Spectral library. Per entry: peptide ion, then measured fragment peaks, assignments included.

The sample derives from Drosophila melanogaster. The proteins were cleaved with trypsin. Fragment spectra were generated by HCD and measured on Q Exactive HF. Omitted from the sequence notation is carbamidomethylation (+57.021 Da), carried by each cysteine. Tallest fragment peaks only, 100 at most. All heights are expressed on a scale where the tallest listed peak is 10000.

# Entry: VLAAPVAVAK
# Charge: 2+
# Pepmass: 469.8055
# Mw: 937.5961
ProductMz	norm. int.	label
67.287	118
67.306	134
70.066	517	imm(P)
70.070	122
70.171	120
70.234	120
70.247	133
72.082	6709	imm(V)
76.529	101
76.575	111
76.777	106
81.332	105
84.045	141
84.082	209	imm(K-NH3)
86.097	7417	imm(L/I)
96.332	101
101.072	344
104.054	139
115.087	168
119.640	122
126.191	106
126.215	116
129.103	503	y1-H2O
130.087	341	y1-NH3
133.043	413
136.076	312
147.113	503	y1
157.134	356	internal LA-CO
169.134	1812	internal PV-CO
171.077	986
175.120	210
183.114	362
185.128	806	internal LA
185.165	10000	a2
197.129	540	internal PV
201.124	450	y2-NH3
204.135	115
211.108	138
213.160	3945	b2
217.137	712
218.150	378	y2
219.081	674
219.134	105
220.132	1331
228.135	199
239.176	173
240.135	467	internal AAP
242.150	172	internal AVA
256.168	145	internal LAA
262.141	124
268.166	1443	internal APV
272.173	393
274.251	104
284.197	1556	b3
285.196	131
292.692	748	y6++
311.205	126
313.186	114
317.219	637	y3
327.239	108
328.211	107	y7++
335.176	177
339.202	745	internal AAPV
339.242	579
360.156	155
367.234	1105	internal PVAV
371.139	362
382.248	207
388.257	1090	y4
409.222	104
410.235	1318
434.246	122
435.236	341
438.272	999	internal PVAVA
464.289	159
481.302	132
489.780	146
506.262	667
509.311	1338
548.320	131
550.320	109
580.349	493
584.378	3237	y6
655.412	977	y7
691.377	137
692.348	130
726.450	3708	y8
839.534	135	y9
840.545	144
END
Certainty: 99%

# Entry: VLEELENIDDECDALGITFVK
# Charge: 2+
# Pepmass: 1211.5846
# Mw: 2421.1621
ProductMz	norm. int.	label
183.149	1464
185.165	3960	a2
211.144	636
213.160	2913	b2
215.139	1232	internal IT
241.082	599	internal EE-H2O
243.134	3911	internal LE
244.093	569	internal EN
246.181	1909	y2
249.124	461	internal TF
259.094	2693	internal EE
302.772	637
325.186	1327
342.203	3406	b3
345.215	485
354.166	2233	internal LEE-H2O
357.177	1365	internal LEN
372.177	4731	internal LEE
393.248	2460	y3
438.274	616
443.250	603	a4
453.234	742	b4-H2O
471.245	4609	b4
485.261	1683	internal LEEL
494.296	7495	y4
501.220	461	internal EELE
505.280	488
533.274	1399
539.316	658
556.337	1267	a5
567.314	1935
572.282	455
579.346	518
584.327	1471	b5
600.286	555
614.302	631
646.356	1582
664.403	7559	y6
666.389	750
679.306	467
681.343	498
713.366	1941	b6
759.432	452
777.487	2427	y7
782.393	594
792.405	584
810.401	1246	b7-NH3
814.406	1417
819.288	460
827.411	1854	b7
848.528	2585	y8
849.545	597
891.468	790
892.482	452
905.950	648
913.462	542
919.485	1776
940.507	2186	b8
961.462	568
961.966	746
962.483	728
963.547	724	y9
1004.502	567
1017.991	1329
1018.502	2153
1061.050	535
1066.548	2964
1074.543	1781
1075.041	2646
1099.057	1733
1116.069	649
1123.589	2474	y10
1124.074	1379
1124.591	4282
1125.072	1533
1234.599	458	y11-H2O
1252.628	2203	y11
1253.612	621
1332.656	479
1335.673	461
1356.652	641
1367.660	2328	y12
1377.650	490
1455.724	463
1482.681	10000	y13
1496.755	579
1502.741	526
1503.778	472
1524.732	736
1530.760	7515
1539.750	473
1540.751	516
1595.764	2310	y14
1629.808	2091
1692.741	681
1709.806	4583	y15
1758.853	1799
1838.828	1812	y16
1849.796	550
1951.927	575	y17
END
Certainty: 99%

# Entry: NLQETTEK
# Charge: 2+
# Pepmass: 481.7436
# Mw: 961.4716
ProductMz	norm. int.	label
70.030	239
70.066	259
71.909	243
72.082	769
84.045	1171	imm(E-H2O)
84.081	2799	imm(K-NH3)
86.097	5758	imm(L/I)
86.372	176
87.056	391	a1
88.040	5122
101.071	1225	imm(Q)
102.056	202	imm(E)
106.867	176
110.072	371
126.310	261
129.103	6370	y1-H2O
130.086	2652	y1-NH3
133.076	819
136.076	9329
136.088	330
141.102	733
143.118	1540
147.113	8581	y1
155.118	1124
171.113	1166
175.119	232
183.113	2544
185.095	188
187.103	190
197.129	220
200.140	10000	a2
201.511	180
207.113	914
215.139	361
219.589	2965
228.134	1316	b2
235.108	1241
236.112	1469
240.134	259
246.156	780
246.182	1265
258.111	423
258.145	865	y2-H2O
276.156	366	y2
289.154	233
290.158	395
292.165	730
293.169	1815
310.176	4451
311.179	9434
314.135	208
322.140	340
322.183	194
335.180	1183
377.204	963	y3
424.266	272
425.167	417
429.715	300
446.249	982
464.717	349
478.252	1252	y4
571.237	283
589.281	818	y5-H2O
607.291	1861	y5
608.447	232
616.508	216
619.266	338
700.325	257
717.342	711	y6-H2O
718.330	2395	y6-NH3
735.354	2138	y6
747.325	354
808.231	231
858.418	474
END
Certainty: 99%

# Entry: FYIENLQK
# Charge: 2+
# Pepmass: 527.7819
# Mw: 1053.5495
ProductMz	norm. int.	label
73.157	140
73.162	142
80.773	117
84.045	471	imm(E-H2O)
84.081	926	imm(K-NH3)
86.097	4458	imm(L/I)
91.055	124
101.071	618	imm(Q)
102.055	493	imm(E)
108.313	110
110.072	746
112.076	180
119.049	134
119.517	173
119.528	157
119.538	132
120.081	10000	imm(F)
123.117	112
123.159	109
126.168	136
127.087	139
129.103	989	y1-H2O
130.086	599	y1-NH3
131.887	112
136.076	7769	imm(Y)
147.113	920	y1
155.082	122
156.079	156
164.703	102
169.099	162
173.128	618
175.119	544
187.107	162
199.108	169
200.139	221	internal NL-CO
201.123	546
202.107	515
204.134	257
209.102	178
215.139	145	internal IE-CO
217.135	190
219.149	549
221.128	234
227.103	137
228.134	266	internal NL
240.134	141
242.150	184	internal LQ
243.134	190	internal IE
244.093	261	internal EN
249.160	668
251.122	164
257.160	291	y2-H2O
258.144	771	y2-NH3
274.230	187
275.173	829	y2
282.182	130
283.144	6123	a2
283.179	181
311.139	1294	b2
339.166	288	internal IEN-H2O
356.196	182	internal NLQ
357.176	1403	internal IEN
364.149	183
388.253	252	y3
414.198	133
416.229	297
422.734	161
422.790	169
422.864	205
423.113	118
430.229	547
442.264	219
470.261	256	internal IENL
485.280	161
487.290	202
502.299	912	y4
573.344	156
581.306	145
599.665	122
609.299	176
613.333	185	y5-H2O
614.306	201
631.343	1417	y5
727.394	206	y6-NH3
744.427	3428	y6
809.419	816
907.490	888	y7
END
Certainty: 99%

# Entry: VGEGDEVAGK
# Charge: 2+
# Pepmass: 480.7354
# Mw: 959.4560
ProductMz	norm. int.	label
67.743	231
67.752	280
67.765	222
67.780	336
67.794	296
67.809	423
67.814	963
67.818	273
67.830	305
70.658	307
70.682	275
70.720	337
70.759	301
70.774	228
70.790	441
70.795	754
72.082	10000	imm(V)
73.973	395
73.978	693
77.375	331
77.380	311
77.394	226
77.427	254
81.016	252
84.045	826	imm(E-H2O)
84.922	267
84.929	207
86.097	1353
98.220	189
102.055	1087	imm(E)
110.072	3035
115.448	182
119.531	262
119.541	237
129.102	1455	a2
136.087	239
147.113	894	y1
156.268	175
157.097	2086	b2
159.077	386
164.083	328
170.411	183
175.119	216
201.123	285	internal EV-CO
203.102	203
204.135	1117	y2
219.322	560
219.349	3381
221.103	866
225.098	370
229.119	204	internal EV
231.097	225
236.067	297
244.091	241	internal GEG
253.092	1537
262.584	211
274.094	186
275.172	1852	y3
286.143	301	b3
288.202	250
302.102	189
320.171	332
374.240	455	y4
401.165	278	internal GDEV
410.249	366
434.228	339
435.201	282
452.229	1649
488.155	219
488.235	428
521.265	459
542.212	202
616.756	291
675.333	1730	y7
707.349	831
804.377	706	y8
861.391	2288	y9
END
Certainty: 99%